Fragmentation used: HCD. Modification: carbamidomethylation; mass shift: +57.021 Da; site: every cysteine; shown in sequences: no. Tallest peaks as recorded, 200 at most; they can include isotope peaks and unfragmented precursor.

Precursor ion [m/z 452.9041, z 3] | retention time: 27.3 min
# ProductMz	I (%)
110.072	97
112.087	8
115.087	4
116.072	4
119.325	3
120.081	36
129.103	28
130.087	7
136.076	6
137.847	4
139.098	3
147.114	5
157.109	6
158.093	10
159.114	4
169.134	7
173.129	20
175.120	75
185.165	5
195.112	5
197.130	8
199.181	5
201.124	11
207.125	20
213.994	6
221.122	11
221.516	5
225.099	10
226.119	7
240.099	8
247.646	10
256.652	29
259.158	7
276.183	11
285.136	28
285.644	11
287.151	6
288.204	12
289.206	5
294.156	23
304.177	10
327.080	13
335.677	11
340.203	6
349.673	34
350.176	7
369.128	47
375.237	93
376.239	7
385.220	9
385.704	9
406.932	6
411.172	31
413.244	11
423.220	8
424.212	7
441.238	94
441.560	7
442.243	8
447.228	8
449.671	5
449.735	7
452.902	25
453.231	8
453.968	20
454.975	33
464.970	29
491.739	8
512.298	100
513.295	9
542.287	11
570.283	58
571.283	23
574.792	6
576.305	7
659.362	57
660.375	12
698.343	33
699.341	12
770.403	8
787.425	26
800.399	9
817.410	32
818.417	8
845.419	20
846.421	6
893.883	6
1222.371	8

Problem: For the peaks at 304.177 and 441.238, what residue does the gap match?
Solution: For a gap of 137.061, the match is histidine (H), with residue mass 137.059.

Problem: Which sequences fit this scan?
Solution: {"RFHEQFHSLR": "99%"}

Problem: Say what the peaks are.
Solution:
y1: 175.120
y2: 288.204
y3: 375.237
y4: 512.298
y4++: 256.652
y5: 659.362
y6: 787.425
b2: 304.177
b3: 441.238
b3++: 221.122
b4: 570.283
b4++: 285.644
b5: 698.343
b5++: 349.673
b7++: 491.739
y1-H2O: 157.109
y1-NH3: 158.093
y4-H2O++: 247.646
y6-NH3: 770.403
y6-NH3++: 385.704
y7-H2O++: 449.735
b2-NH3: 287.151
b3-NH3: 424.212
a2: 276.183
a3: 413.244
a4: 542.287
prec-NH3+++: 447.228
prec+++: 452.902
SL-CO internal: 173.129
SL internal: 201.124
HS internal: 225.099
FH internal: 285.136
immonium H: 110.072
immonium R-NH3: 112.087
immonium F: 120.081
y2 13C: 289.206
b5++ 13C: 350.176
y3 13C: 376.239
b3 13C: 442.243
b4 13C: 571.283
b5 13C: 699.341